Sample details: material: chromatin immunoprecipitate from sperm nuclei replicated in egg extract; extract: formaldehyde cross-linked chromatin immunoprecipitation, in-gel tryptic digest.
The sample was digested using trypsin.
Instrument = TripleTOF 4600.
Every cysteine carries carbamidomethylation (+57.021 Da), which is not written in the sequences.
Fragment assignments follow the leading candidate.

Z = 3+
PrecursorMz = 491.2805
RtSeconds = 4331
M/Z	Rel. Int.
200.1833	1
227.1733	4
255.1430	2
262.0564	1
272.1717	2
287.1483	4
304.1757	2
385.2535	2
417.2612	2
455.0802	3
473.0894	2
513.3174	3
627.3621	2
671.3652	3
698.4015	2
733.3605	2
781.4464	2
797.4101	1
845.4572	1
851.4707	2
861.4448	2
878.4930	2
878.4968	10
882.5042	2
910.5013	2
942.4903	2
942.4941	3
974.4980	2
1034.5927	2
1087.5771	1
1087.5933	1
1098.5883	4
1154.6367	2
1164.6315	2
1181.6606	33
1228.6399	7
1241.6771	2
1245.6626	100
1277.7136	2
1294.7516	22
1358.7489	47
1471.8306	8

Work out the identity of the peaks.
- b2, 227.1733
- y2-NH3, 255.1430
- y2, 272.1717
- int FR, 304.1757
- y3, 385.2535
- int LFR, 417.2612
- y4, 513.3174
- y5, 627.3621
- y11-NH3++, 671.3652
- y6, 698.4015
- b7, 845.4572
- y8-CH4SO, 878.4930
- y8, 942.4903
- y9-CH4SO, 1034.5927
- b9, 1087.5771
- y9, 1098.5883
- y10-CH4SO, 1181.6606
- y10-NH3, 1228.6399
- y10, 1245.6626
- y11-CH4SO, 1294.7516
- y11, 1358.7489
- parent, 1471.8306

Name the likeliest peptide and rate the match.
ILFRPM(ox)ANQLPR
Match confidence: 0.99

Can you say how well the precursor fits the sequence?
Error +4.6 ppm vs. calculated m/z 491.2783.

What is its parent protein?
Prohibitin (phb1.L, Q7ZYF7), residues 94 to 105.

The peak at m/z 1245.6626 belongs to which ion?
m/z 1245.6626 = y10; the last 10 residues (FRPMANQLPR), charge 1+.